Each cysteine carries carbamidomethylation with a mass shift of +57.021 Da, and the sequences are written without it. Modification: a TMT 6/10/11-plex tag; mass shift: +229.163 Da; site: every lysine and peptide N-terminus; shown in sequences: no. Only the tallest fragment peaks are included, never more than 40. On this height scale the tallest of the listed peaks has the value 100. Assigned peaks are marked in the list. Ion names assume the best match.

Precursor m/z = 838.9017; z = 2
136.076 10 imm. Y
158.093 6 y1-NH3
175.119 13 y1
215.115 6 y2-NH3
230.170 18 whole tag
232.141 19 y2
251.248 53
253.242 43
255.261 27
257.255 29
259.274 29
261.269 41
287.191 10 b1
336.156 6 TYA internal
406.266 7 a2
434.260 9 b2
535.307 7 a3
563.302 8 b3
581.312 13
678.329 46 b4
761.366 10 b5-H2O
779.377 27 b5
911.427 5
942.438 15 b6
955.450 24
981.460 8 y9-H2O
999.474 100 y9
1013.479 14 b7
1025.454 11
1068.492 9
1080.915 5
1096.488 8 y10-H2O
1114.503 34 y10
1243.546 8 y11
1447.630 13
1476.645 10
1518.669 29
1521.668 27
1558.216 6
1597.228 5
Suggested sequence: GFEN(+0.98)TYATTTEGR - 99%
Monoisotopic mass: 1675.7892 Da; Precursor error: -0.2 ppm; Matched intensity: 51%; Bond coverage: 9 of 12; Protein: Rootletin (MGAL_10B030738, A0A8B6DTX0); Location: 1514-1526; Organism: Mytilus galloprovincialis; Observed mass: 1675.789 Da; Order not fixed by the main ion series: T8-E11

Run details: Taxonomy: Mytilus galloprovincialis. Cleaved with trypsin. Instrument of acquisition: LTQ Orbitrap Elite.